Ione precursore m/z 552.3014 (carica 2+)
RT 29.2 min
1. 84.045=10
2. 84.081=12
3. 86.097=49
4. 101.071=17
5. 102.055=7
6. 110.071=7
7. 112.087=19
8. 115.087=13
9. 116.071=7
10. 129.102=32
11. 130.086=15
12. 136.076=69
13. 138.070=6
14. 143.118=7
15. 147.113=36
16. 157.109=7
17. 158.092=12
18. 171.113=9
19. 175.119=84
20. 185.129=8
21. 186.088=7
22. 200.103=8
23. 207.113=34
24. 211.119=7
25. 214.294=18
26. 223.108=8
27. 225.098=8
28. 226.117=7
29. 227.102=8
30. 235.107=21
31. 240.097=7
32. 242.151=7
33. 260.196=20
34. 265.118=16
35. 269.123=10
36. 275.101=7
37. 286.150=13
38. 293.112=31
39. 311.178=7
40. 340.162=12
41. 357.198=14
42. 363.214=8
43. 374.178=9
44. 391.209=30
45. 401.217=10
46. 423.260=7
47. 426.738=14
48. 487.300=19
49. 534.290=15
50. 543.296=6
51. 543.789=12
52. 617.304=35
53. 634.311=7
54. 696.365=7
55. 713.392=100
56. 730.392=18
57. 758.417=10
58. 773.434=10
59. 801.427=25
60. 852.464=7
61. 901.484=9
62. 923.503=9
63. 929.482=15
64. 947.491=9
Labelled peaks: imm. E-18 84.045, imm. L/I 86.097, imm. Q 101.071, imm. E 102.055, imm. R-17 112.087, imm. Y 136.076, y1-18 157.109, y1-17 158.092, y1 175.119, int IA 185.129, int AQ 200.103, a2 207.113, int PE 227.102, b2 235.107, y2-17 286.150, y6^2 357.198, a3 363.214, b3-17 374.178, b3 391.209, b7^2 401.217, y7-17^2 426.738, y4 487.300, prec-18^2 543.296, prec-17^2 543.789, b5 617.304, y6-17 696.365, y6 713.392, b6 730.392, a7 773.434, b7 801.427, y7-17 852.464, a8 901.484, y8-17 923.503, b8 929.482
Leading candidate: YARPEIAQR (99%)
Mods: none | Elemental formula: C48H78N16O14 | Monoisotopic mass: 1102.5883 Da | Precursor error: -0.1 ppm | Matched intensity: 66% | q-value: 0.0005 | From protein: Retinol-binding protein 3 (Rbp3, P49194) | Organism: Mus musculus | Observed mass: 1102.588 Da | Order taken from the database: Y1-A2, P4-E5

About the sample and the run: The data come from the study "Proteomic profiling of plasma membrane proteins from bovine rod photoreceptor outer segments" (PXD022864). Species listed for the study: Bos taurus and Mus musculus. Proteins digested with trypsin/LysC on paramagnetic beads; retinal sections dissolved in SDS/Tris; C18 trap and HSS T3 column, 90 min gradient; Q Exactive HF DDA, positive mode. Sample details: material: retina serial section; section number: 4. Protease for the digest: trypsin. The mass spectrometer used was Q Exactive HF, with HCD as the fragmentation method.